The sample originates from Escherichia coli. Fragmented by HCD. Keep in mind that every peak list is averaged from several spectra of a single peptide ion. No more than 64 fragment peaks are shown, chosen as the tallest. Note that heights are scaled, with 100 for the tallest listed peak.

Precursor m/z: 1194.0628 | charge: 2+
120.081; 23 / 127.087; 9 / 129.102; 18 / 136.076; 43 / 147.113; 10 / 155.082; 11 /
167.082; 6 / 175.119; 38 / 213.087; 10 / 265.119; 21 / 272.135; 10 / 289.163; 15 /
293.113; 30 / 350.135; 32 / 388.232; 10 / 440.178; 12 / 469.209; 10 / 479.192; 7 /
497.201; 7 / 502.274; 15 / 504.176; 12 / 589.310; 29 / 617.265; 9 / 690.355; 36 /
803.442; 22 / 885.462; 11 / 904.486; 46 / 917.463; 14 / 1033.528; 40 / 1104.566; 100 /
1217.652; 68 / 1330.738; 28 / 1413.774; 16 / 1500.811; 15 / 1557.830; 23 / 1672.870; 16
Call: YEGFGPN[+0.9840]GSM[+15.9949]IIAETLTSNVNR
Assignment confidence: high
PTMs: deamidation on N7 and oxidation on M10
Explained intensity: 94%
Species: Escherichia coli
Order not shown by the fragments: Y1-E2, P6-M10
Annotation: 1104.566: y10, 1217.652: y11, 904.486: y8, 136.076: imm Y, 1033.528: y9, 175.119: y1, 690.355: y6, 350.135: b3, 293.113: b2, 589.310: y5, 1330.738: y12, 120.081: imm F, 1557.830: y15-CH4SO, 803.442: y7, 265.119: a2, 1413.774: y13-CH4SO, 1672.870: y16-CH4SO, 1500.811: y14-CH4SO, 502.274: y4, 289.163: y2, 917.463: y17^2+, 504.176: internal PN[+0.9840]GSM[+15.9949], 155.082: internal GP, 885.462: y17-CH4SO^2+, 388.232: y3, 469.209: a4, 213.087: internal PN[+0.9840], 272.135: y2-NH3, 617.265: internal PN[+0.9840]GSM[+15.9949]I, 127.087: internal GP-CO, 497.201: b4, 479.192: b4-H2O